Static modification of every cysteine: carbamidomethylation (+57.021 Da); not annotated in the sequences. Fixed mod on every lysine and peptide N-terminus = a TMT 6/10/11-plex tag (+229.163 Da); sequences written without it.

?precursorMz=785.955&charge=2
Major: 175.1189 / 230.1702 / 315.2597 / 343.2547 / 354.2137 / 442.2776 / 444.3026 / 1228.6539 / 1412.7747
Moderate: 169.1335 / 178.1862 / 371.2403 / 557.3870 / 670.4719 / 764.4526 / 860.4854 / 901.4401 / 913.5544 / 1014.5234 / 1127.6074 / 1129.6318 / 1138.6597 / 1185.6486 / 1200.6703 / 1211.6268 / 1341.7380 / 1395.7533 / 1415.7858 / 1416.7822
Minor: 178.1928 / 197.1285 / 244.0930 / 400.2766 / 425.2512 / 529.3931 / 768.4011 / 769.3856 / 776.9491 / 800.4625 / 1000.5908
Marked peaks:
175.12	y1 +R
371.24	y3 +PV
442.28	y4 +A
901.44	y8
1014.52	y9 +L
1127.61	y10 +I
1228.65	y11 +T
343.25	b1 +L
444.30	b2 +T
557.39	b3 +I
670.47	b4 +L
913.55	b6 +DQ
1000.59	b7 +S
1129.63	b8 +E
1200.67	b9 +A
354.21	y3-NH3
425.25	y4-NH3
768.40	y7-H2O
769.39	y7-NH3
1211.63	y11-NH3
315.26	a1
529.39	a3
776.95	precursor-H2O²⁺
169.13	PV-CO internal
197.13	PV internal
244.09	DQ internal
230.17	intact tag
Call: LTILDQSEAPVR 99%
Modified residues: only the fixed ones
Formula: C66[13C]4H120N17[15N]O22
Cleavages seen: 9 of 11
Precursor neutral mass: 1569.895 Da
Stretches of unproven order: D5-Q6, P10-V11

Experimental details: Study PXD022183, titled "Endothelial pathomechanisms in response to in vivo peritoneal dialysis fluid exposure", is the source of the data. The specimen is from Homo sapiens. Micro-dissected arteriolar rings lysed in urea/thiourea/CHAPS buffer, FASP tryptic digestion, TMT 10-plex labelling, pooled, high-pH reverse-phase offline fractionation, low-pH nano-LC-MS/MS with data-dependent top-15 HCD on Orbitrap. Digestion: trypsin. Run on Q Exactive, fragmented with HCD.